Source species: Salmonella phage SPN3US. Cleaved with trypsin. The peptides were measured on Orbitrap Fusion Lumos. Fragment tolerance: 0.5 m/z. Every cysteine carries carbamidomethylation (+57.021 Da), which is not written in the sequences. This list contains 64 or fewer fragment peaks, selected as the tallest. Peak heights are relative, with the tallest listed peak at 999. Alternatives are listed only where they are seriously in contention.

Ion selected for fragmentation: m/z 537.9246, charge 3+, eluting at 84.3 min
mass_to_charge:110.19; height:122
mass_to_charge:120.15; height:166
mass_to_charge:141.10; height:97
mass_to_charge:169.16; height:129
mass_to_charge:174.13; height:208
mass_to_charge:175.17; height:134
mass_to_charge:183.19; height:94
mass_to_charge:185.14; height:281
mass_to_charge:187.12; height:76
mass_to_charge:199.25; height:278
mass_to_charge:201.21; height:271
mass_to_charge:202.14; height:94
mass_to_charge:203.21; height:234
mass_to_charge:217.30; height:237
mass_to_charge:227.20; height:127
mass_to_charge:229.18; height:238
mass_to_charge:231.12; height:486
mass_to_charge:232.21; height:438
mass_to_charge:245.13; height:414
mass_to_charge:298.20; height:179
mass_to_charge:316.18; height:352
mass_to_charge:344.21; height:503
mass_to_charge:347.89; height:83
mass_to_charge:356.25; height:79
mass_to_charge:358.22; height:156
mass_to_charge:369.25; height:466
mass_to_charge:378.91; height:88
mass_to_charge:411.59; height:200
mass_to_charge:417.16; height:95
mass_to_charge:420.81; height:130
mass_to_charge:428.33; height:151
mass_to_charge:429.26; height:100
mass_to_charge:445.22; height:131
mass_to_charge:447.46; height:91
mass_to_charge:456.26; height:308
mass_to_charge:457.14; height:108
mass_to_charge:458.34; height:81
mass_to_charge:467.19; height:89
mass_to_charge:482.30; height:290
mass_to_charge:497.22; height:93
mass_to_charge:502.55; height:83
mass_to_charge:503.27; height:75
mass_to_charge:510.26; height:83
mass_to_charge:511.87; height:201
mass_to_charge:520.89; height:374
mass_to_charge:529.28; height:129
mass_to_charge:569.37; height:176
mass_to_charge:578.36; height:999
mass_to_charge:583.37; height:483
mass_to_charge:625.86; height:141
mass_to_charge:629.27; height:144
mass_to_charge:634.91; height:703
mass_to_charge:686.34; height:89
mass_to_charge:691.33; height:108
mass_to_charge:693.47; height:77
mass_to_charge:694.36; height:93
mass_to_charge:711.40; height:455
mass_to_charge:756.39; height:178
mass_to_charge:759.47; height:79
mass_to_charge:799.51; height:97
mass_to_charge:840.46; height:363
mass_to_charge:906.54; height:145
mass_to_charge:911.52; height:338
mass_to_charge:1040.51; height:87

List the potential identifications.
DDLLDEAEQTLHGR 0.99

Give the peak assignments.
175.17 y1 +R | 232.21 y2 +G | 369.25 y3 +H | 185.14 y3++ | 482.30 y4 +L | 583.37 y5 +T | 711.40 y6 +Q | 356.25 y6++ | 840.46 y7 +E | 420.81 y7++ | 911.52 y8 +A | 456.26 y8++ | 1040.51 y9 +E | 520.89 y9++ | 578.36 y10++ +D | 634.91 y11++ +L | 231.12 b2 +DD | 344.21 b3 +L | 693.47 y6-H2O | 447.46 y8-H2O++ | 625.86 y11-H2O++ | 203.21 a2 | 316.18 a3 | 110.19 Imm-H

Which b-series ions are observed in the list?
b2 and b3.

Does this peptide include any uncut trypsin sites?
Count: 0.

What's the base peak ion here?
The peak at m/z 578.36 comes from y10++, that is, the last 10 residues (DEAEQTLHGR), charge 2+.

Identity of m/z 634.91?
At m/z 634.91: y11++, corresponding to the last 11 residues (LDEAEQTLHGR), charge 2+.